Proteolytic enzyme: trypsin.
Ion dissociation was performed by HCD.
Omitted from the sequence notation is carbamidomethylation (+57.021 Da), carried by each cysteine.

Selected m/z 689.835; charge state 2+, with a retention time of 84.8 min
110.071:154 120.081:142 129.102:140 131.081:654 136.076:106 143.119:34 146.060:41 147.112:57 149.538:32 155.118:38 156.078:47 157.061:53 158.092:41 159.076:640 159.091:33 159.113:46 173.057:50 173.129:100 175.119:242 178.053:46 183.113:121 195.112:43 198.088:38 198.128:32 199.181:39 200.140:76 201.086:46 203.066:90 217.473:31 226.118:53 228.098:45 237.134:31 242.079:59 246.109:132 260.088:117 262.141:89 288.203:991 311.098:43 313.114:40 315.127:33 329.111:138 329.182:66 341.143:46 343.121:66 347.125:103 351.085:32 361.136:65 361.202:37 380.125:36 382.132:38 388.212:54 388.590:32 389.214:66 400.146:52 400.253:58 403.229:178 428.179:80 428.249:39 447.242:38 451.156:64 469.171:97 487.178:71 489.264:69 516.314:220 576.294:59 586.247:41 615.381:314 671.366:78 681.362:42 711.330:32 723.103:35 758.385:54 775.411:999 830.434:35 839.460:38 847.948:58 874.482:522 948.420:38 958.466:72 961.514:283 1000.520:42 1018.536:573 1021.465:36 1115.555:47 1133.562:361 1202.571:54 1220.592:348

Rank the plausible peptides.
* SASDGSVCVLDLR (secure, 99%)

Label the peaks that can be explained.
y1 175.119 | y2 288.203 | y3 403.229 | y4 516.314 | y5 615.381 | y6 775.411 | y6^2 388.212 | y7 874.482 | y8 961.514 | y9 1018.536 | y10 1133.562 | y11 1220.592 | b2 159.076 | b3 246.109 | b4 361.136 | y1-NH3 158.092 | y6-NH3 758.385 | y9-H2O 1000.520 | y10-H2O 1115.555 | b3-H2O 228.098 | b4-H2O 343.121 | b5-H2O 400.146 | b6-H2O 487.178 | b7-H2O 586.247 | a2 131.081 | internal DG 173.057 | internal SD 203.066 | internal SDG-H2O 242.079 | internal SDG 260.088

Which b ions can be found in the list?
b2, b3 and b4.